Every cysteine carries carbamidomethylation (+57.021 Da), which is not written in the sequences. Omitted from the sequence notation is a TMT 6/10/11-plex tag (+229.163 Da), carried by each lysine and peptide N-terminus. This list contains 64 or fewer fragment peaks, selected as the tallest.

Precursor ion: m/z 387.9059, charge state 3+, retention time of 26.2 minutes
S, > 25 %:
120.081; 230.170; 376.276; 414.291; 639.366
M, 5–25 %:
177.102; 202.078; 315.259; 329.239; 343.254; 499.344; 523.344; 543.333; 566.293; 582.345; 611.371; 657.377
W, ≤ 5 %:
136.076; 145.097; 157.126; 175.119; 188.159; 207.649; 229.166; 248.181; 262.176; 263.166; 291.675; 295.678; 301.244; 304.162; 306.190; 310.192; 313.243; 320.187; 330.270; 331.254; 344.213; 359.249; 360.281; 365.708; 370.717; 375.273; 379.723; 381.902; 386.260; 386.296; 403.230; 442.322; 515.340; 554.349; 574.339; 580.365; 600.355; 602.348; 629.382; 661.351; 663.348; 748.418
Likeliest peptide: unknown

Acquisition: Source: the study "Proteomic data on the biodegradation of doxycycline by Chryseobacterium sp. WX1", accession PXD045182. Material from Chryseobacterium sp. P567 was analysed. Conditions of this sample: strain: WX1; material: cells; time: 24 h; medium: doxycycline degradation medium. The protein sample was treated with trypsin for digestion. These are HCD spectra acquired on Orbitrap Exploris 480.